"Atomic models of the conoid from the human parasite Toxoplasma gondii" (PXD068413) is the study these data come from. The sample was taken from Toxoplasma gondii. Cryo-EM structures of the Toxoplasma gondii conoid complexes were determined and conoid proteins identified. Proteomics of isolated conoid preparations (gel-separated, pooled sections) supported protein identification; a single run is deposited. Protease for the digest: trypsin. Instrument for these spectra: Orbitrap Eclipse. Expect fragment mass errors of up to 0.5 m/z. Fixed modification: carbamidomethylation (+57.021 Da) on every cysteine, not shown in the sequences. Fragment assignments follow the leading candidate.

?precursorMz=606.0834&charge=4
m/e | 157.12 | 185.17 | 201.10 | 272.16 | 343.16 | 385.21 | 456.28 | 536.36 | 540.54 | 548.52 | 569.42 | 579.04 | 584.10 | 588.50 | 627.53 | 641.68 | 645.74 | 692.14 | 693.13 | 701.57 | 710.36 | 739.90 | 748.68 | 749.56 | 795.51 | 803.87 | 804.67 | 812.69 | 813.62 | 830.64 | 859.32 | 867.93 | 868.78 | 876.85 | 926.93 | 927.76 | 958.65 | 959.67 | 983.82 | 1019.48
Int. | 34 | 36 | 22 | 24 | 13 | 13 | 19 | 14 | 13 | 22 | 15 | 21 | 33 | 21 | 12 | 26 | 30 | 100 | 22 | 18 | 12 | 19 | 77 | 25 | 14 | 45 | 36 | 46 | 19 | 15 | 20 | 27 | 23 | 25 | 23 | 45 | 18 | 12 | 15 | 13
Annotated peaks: 588.50 [y5], 701.57 [y6], 830.64 [y7], 958.65 [y8], 548.52 [y9(2+)], 584.10 [y10(2+)], 641.68 [y11(2+)], 692.14 [y12(2+)], 748.68 [y13(2+)], 812.69 [y14(2+)], 876.85 [y15(2+)], 926.93 [y16(2+)], 983.82 [y17(2+)], 1019.48 [y18(2+)], 185.17 [b2], 385.21 [b4], 456.28 [b5], 569.42 [b6], 157.12 [a2], 959.67 [y8 M+1]
Best hit: LAAEALTQQLTDAHQEIATLRK, probability 0.99
Elemental formula: C104H177N31O35; Explained intensity: 56%; Bonds covered: 15 of 21; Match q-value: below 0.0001; Observed mass: 2420.304 Da